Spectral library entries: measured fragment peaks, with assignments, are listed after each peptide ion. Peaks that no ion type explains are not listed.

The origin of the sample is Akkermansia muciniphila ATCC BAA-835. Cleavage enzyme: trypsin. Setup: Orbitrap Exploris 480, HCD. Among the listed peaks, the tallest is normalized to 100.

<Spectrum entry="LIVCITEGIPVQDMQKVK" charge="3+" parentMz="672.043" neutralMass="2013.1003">
<mz_array>129.102 147.112 169.134 197.129 199.180 203.084 215.138 227.175 231.097 246.181 288.119 316.168 318.149 325.187 326.243 374.275 401.203 417.217 429.253 440.214 502.333 536.795 621.846 633.375 686.371 699.315 736.892 748.399 793.430 829.440 844.938 858.441 859.431 876.461 894.476 975.520 1055.558 1072.582 1185.668 1242.687 1371.731 1472.788</mz_array>
<intensity_array>6 4 3 3 68 7 2 35 4 2 13 5 3 2 4 3 8 4 5 3 2 24 3 5 3 5 7 5 3 2 7 2 3 9 9 4 3 100 3 11 4 3</intensity_array>
<annotation>"y1-H2O" "y1" "int PV-CO" "int PV" "a2" "int VC" "int IT" "b2" "int TE" "y2" "int TEG" "int IVC" "int CIT" "int PVQ" "b3" "y3" "int ITEG" "int VCIT" "b4" "int PVQD" "y4" "y9++" "y11++" "y5" "y12++" "int PVQDMQ" "y13++" "y6" "y14++" "b8" "y15++" "y7-H2O" "y7-NH3" "y7" "y16++" "y8" "y9-NH3" "y9" "y10" "y11" "y12" "y13"</annotation>
</Spectrum>
Confidence: 99%

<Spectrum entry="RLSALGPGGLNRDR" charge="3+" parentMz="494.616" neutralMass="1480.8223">
<mz_array>112.087 157.109 175.119 411.236 428.261 434.226 442.740 462.736 471.247 488.610 488.939 513.352 541.346 543.264 598.367 606.826 654.361 663.368 713.369 770.389 809.468 867.451</mz_array>
<intensity_array>14 8 100 7 50 16 15 8 13 18 93 7 12 8 42 26 55 44 8 18 7 7</intensity_array>
<annotation>"imm. R-NH3" "y1-H2O" "y1" "b4-NH3" "b4" "y8-NH3++" "y8++" "y9-NH3++" "y9++" "precursor-H2O+++" "precursor-NH3+++" "a5" "b5" "y4-NH3" "b6" "y12++" "b13++" "y13++" "y6-NH3" "y7-NH3" "b9" "y8-NH3"</annotation>
</Spectrum>
Confidence: 99%